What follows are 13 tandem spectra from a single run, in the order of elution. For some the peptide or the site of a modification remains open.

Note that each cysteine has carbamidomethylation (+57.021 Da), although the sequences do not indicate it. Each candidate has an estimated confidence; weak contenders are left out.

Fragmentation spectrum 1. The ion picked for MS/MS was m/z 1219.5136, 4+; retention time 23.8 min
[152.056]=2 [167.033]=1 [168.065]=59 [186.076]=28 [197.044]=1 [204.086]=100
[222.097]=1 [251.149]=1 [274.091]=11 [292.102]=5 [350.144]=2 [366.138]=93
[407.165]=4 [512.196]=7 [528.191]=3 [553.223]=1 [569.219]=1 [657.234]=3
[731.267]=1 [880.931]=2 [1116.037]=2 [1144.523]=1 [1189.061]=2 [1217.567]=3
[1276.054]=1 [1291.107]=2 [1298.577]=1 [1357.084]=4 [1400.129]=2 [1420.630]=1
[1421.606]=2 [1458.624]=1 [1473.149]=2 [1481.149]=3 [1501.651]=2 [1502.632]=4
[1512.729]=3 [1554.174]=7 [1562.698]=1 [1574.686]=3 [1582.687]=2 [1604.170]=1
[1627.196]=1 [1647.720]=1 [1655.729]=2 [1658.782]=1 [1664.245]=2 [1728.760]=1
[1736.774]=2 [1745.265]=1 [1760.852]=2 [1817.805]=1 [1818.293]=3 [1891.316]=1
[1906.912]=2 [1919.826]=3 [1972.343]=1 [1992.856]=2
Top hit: unknown

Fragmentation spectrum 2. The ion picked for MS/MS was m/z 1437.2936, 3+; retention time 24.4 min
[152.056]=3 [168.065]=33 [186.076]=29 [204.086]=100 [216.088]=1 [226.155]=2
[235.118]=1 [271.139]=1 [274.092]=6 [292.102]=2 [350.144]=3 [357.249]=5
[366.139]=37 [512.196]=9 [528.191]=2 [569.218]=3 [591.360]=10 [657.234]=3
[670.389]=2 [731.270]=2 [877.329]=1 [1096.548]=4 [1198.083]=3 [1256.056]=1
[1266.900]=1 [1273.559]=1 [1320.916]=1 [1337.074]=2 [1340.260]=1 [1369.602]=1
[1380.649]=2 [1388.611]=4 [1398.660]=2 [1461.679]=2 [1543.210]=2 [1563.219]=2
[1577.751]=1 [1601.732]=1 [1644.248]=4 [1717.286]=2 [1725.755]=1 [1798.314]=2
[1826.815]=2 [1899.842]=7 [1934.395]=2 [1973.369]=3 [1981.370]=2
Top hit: no reliable match

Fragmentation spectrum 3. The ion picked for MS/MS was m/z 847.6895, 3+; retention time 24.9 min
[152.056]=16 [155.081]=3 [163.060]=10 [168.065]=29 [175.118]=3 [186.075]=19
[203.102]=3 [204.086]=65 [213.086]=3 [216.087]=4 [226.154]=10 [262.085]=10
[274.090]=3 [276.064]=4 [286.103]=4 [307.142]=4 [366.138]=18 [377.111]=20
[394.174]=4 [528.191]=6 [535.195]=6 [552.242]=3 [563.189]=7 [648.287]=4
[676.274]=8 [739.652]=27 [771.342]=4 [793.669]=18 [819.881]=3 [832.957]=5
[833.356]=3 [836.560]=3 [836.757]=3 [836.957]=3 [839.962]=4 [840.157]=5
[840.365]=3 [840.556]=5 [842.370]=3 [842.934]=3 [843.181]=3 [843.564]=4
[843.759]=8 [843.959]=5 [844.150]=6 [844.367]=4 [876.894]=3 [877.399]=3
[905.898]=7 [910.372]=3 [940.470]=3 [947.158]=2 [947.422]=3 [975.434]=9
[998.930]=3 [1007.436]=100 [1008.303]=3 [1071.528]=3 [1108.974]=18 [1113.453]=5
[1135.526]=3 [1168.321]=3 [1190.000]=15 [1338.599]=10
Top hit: TCDWLPKPN[+730.2644]M[+15.9949]SASCK [0.90]
Formula: C103H165N23O45S3; Calculated mass: 2540.0492 Da; Error: -1.0 ppm; Cleavages seen: 8 of 14
Fragment matches: 307.14 = y2, 394.17 = y3, 552.24 = y5, 910.37 = y8, 1135.53 = y10, 262.09 = b2, 377.11 = b3, 563.19 = b4, 676.27 = b5, 1071.53 = y10-CH4SO, 535.20 = a4, 168.07 = HexNAc-2H2O, 186.08 = HexNAc-H2O, 204.09 = HexNAc, 366.14 = HexHexNAc, 528.19 = Hex2HexNAc, 739.65 = Y2³⁺, 793.67 = Y3³⁺, 905.90 = Y0²⁺, 1007.44 = Y1²⁺, 1108.97 = Y2²⁺, 1190.00 = Y3²⁺, 226.15 = int(PK), 276.06 = int(CD)

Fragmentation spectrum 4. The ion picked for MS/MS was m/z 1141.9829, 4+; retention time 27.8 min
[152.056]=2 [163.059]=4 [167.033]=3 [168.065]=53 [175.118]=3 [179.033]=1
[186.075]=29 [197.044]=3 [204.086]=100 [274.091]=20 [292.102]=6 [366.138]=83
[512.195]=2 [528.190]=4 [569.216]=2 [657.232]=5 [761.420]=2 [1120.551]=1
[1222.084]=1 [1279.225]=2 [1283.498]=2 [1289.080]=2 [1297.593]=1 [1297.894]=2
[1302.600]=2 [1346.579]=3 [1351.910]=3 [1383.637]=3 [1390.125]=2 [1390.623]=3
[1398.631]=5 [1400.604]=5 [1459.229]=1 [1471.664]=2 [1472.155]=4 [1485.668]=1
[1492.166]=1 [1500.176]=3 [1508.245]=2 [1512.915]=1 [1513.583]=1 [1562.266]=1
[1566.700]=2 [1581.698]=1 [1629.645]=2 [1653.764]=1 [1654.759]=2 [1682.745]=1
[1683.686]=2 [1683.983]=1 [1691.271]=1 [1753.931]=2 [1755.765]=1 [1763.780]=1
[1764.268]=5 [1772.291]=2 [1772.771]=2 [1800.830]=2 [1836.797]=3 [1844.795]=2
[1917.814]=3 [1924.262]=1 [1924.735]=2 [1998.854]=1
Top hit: unidentified

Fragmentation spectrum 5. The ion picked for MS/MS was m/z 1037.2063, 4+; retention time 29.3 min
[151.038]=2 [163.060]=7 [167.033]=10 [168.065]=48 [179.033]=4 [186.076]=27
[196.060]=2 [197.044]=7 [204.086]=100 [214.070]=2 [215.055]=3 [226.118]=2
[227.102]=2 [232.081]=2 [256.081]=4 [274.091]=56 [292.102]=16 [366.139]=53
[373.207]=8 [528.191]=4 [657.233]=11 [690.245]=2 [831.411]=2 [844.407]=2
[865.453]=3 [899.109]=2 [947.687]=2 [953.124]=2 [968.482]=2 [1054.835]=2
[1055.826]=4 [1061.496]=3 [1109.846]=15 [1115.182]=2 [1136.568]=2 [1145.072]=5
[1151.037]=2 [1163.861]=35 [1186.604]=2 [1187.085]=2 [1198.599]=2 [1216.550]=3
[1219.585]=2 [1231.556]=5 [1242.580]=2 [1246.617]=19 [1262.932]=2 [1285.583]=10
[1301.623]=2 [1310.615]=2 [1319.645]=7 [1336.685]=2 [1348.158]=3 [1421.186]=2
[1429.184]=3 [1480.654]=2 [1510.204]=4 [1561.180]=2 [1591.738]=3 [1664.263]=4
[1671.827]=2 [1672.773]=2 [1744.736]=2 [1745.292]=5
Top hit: IFDKN[+1856.6556]STFGSVEVHNLQPEK [0.90]
Formula: C173H273N31O85; Calculated mass: 4144.7993 Da; Error: -0.8 ppm; Cleavages seen: 4 of 19
Fragment matches: 373.21 = y3, 865.45 = y7, 1336.69 = y12, 1671.83 = y15, 1319.65 = y12-NH3, 168.07 = HexNAc-2H2O, 186.08 = HexNAc-H2O, 204.09 = HexNAc, 274.09 = NeuAc-H2O, 292.10 = NeuAc, 366.14 = HexHexNAc, 528.19 = Hex2HexNAc, 657.23 = HexHexNAcNeuAc, 831.41 = Y1³⁺, 899.11 = Y2³⁺, 953.12 = Y3³⁺, 1145.07 = Y0²⁺, 1246.62 = Y1²⁺, 1348.16 = Y2²⁺, 1421.19 = Y2+Fuc²⁺, 1429.18 = Y3²⁺, 1510.20 = Y4²⁺, 226.12 = int(QP), 227.10 = int(PE)

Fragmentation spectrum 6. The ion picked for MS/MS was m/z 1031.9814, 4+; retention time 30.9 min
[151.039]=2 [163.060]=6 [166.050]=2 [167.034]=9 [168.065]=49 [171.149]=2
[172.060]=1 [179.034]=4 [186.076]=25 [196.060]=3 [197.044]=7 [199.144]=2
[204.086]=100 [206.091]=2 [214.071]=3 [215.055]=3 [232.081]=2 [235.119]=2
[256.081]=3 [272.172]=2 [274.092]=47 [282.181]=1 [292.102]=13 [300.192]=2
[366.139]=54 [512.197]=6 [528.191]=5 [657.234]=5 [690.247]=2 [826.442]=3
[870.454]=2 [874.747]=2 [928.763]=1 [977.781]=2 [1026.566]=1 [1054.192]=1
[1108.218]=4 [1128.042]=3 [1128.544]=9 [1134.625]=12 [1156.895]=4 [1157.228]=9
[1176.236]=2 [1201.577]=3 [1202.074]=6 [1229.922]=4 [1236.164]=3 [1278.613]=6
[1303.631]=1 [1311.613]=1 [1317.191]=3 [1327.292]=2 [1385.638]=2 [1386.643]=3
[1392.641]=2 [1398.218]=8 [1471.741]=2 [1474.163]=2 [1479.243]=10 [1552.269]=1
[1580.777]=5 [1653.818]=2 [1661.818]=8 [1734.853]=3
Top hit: VVTVAALGTN[+2059.7349]ISIHKDEIGK [0.90]
Formula: C170H286N30O86; Calculated mass: 4123.8928 Da; Error: +0.9 ppm; Cleavages seen: 4 of 19
Fragment matches: 826.44 = y7, 1026.57 = y9, 199.14 = b2, 300.19 = b3, 282.18 = b3-H2O, 171.15 = a2, 168.07 = HexNAc-2H2O, 186.08 = HexNAc-H2O, 204.09 = HexNAc, 274.09 = NeuAc-H2O, 292.10 = NeuAc, 366.14 = HexHexNAc, 512.20 = HexHexNAcFuc, 528.19 = Hex2HexNAc, 657.23 = HexHexNAcNeuAc, 1134.63 = Y1²⁺, 1236.16 = Y2²⁺, 1317.19 = Y3²⁺, 1398.22 = Y4²⁺, 1479.24 = Y5²⁺

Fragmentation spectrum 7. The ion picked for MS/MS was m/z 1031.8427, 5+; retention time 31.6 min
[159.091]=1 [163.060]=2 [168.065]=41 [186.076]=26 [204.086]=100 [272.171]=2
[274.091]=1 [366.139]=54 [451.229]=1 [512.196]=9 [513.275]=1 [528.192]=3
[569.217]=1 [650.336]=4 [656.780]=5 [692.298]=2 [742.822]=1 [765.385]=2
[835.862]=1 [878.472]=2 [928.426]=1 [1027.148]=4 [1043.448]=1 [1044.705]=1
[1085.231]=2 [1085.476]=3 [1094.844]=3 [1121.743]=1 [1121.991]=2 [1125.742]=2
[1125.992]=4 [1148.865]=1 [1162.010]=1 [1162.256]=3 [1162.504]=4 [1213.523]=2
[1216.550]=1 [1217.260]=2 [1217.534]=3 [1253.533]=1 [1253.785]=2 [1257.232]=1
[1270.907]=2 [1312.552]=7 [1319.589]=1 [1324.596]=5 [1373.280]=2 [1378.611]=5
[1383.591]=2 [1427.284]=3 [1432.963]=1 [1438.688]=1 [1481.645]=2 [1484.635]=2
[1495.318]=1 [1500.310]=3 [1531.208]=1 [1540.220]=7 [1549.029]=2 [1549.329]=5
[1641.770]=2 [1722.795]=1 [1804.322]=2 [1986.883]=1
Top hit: AEIHGGSLINLTWTAPGDDYDHGTAHK plus an N-glycan near 2279 Da; its composition is open [0.90]
Fragment matches: 513.28 = y5, 650.34 = y6, 928.43 = y8, 1043.45 = y9, 1312.55 = y12, 656.78 = y12²⁺, 1383.59 = y13, 692.30 = y13²⁺, 1484.64 = y14, 742.82 = y14²⁺, 835.86 = y15²⁺, 451.23 = b4, 765.39 = b8, 878.47 = b9, 168.07 = HexNAc-2H2O, 186.08 = HexNAc-H2O, 204.09 = HexNAc, 274.09 = NeuAc-H2O, 366.14 = HexHexNAc, 528.19 = Hex2HexNAc, 1027.15 = Y1³⁺, 1094.84 = Y2³⁺, 1148.87 = Y3³⁺, 1438.69 = Y0²⁺, 1540.22 = Y1²⁺, 1641.77 = Y2²⁺, 1722.80 = Y3²⁺, 159.09 = immonium W

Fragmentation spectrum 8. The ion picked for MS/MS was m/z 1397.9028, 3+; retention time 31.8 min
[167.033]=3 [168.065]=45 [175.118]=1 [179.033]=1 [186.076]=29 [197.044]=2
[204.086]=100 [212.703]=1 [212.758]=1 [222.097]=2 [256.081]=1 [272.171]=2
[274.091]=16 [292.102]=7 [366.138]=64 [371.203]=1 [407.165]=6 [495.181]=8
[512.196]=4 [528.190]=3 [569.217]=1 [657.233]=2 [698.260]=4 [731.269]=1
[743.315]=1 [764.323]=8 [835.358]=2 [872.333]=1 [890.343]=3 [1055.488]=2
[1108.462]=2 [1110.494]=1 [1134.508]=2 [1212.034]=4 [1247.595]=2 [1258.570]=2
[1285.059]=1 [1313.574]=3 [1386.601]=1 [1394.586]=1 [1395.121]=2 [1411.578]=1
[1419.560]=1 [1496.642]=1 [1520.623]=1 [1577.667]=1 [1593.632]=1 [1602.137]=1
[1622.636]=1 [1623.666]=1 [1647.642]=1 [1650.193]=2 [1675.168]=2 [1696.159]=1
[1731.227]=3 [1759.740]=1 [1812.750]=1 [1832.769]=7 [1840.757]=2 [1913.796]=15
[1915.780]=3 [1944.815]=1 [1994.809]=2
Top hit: GDHNDSYALLGELAPCGSTDK carrying about 1972 Da of N-glycan of unsettled composition [0.90]
Fragment matches: 764.32 = y7, 835.36 = y8, 1134.51 = y11, 1247.60 = y12, 292.10 = b3-H2O, 1840.76 = b18-NH3, 168.07 = HexNAc-2H2O, 186.08 = HexNAc-H2O, 204.09 = HexNAc, 366.14 = HexHexNAc, 512.20 = HexHexNAcFuc, 528.19 = Hex2HexNAc, 1110.49 = Y0²⁺, 1212.03 = Y1²⁺, 1285.06 = Y1+Fuc²⁺, 1313.57 = Y2²⁺, 1386.60 = Y2+Fuc²⁺, 1394.59 = Y3²⁺

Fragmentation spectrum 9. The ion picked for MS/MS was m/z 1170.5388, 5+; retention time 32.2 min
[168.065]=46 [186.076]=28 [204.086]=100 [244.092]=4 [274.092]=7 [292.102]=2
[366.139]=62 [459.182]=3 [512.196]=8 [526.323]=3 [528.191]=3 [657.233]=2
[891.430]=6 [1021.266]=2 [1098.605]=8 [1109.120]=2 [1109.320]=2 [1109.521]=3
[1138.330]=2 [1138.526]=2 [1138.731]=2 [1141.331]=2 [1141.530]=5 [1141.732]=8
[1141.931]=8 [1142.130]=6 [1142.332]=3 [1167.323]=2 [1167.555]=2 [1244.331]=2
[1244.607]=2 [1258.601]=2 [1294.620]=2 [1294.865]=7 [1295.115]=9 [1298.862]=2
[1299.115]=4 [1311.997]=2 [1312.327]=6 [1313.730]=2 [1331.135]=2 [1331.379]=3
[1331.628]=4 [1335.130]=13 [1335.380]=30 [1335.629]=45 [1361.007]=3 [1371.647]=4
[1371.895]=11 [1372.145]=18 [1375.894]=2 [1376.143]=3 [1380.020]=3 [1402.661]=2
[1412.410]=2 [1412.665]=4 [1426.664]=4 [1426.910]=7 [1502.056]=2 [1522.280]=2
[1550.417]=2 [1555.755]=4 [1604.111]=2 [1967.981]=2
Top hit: none found

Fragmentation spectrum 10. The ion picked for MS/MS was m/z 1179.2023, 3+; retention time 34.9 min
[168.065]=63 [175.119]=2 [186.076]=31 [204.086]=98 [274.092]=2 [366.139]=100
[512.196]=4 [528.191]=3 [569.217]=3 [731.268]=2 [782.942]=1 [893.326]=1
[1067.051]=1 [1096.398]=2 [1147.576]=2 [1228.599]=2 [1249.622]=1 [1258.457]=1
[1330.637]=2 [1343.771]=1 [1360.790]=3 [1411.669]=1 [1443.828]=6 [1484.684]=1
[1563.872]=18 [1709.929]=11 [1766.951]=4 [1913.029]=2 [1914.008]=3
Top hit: unassigned

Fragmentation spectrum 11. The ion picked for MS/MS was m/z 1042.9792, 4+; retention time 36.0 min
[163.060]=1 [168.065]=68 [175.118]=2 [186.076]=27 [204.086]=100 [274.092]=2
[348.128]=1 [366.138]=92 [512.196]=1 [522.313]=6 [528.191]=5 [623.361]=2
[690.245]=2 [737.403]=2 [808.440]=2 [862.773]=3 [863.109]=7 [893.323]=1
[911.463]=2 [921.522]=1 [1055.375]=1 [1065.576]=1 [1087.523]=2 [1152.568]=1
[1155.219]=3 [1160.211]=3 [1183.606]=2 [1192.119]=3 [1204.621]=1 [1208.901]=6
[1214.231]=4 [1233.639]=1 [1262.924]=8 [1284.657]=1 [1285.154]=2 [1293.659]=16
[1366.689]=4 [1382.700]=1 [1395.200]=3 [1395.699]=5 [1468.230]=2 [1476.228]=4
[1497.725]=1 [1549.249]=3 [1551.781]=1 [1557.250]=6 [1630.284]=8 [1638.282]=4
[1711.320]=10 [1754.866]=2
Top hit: LGLSFNSISAVDNGSLANTPHLR plus an N-glycan near 1785 Da; its composition is open, taking the precursor as the M+1 isotope peak [0.90]
Fragment matches: 175.12 = y1, 522.31 = y4, 623.36 = y5, 737.40 = y6, 808.44 = y7, 921.52 = y8, 1065.58 = y10, 1551.78 = y15, 1204.62 = b12, 168.07 = HexNAc-2H2O, 186.08 = HexNAc-H2O, 204.09 = HexNAc, 366.14 = HexHexNAc, 528.19 = Hex2HexNAc, 862.77 = Y1³⁺, 1192.12 = Y0²⁺, 1293.66 = Y1²⁺, 1395.20 = Y2²⁺, 1476.23 = Y3²⁺, 1557.25 = Y4²⁺, 1638.28 = Y5²⁺, 863.11 = Y1³⁺+i, 1395.70 = Y2²⁺+i

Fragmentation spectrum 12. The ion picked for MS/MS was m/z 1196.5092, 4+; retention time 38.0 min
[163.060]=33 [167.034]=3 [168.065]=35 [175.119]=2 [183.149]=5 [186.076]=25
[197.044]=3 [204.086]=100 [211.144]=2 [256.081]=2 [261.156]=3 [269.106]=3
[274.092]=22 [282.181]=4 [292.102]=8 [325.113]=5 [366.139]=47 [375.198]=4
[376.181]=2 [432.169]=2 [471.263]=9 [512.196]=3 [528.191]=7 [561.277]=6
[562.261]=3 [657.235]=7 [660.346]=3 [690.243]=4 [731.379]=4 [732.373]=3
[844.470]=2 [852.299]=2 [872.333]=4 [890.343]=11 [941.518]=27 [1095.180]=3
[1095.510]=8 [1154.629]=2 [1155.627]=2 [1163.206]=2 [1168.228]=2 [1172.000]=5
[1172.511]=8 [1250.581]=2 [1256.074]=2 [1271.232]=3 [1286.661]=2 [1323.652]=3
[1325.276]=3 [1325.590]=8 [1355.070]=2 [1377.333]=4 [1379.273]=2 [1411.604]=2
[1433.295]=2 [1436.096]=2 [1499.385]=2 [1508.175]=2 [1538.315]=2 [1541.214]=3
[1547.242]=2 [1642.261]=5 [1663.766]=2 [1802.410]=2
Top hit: none found

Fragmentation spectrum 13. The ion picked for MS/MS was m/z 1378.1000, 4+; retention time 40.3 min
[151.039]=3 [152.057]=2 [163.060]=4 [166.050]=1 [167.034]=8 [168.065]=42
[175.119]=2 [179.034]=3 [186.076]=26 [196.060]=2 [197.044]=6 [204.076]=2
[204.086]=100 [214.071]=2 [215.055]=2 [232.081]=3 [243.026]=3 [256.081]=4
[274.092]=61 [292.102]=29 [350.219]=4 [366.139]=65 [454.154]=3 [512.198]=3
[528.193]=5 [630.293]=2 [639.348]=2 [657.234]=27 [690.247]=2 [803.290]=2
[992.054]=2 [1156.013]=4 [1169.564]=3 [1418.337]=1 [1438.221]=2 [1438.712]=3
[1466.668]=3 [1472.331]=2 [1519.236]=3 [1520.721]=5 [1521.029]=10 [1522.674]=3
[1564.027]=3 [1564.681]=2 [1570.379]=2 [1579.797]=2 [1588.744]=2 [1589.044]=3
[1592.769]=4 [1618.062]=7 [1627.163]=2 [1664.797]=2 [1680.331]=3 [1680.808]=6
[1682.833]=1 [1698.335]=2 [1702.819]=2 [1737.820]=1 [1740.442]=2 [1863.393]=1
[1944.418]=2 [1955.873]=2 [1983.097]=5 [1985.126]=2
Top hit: no confident match

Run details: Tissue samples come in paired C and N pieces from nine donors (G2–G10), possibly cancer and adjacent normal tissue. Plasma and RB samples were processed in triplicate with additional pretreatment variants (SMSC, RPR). The proteins were cleaved with trypsin. Fragmentation: HCD.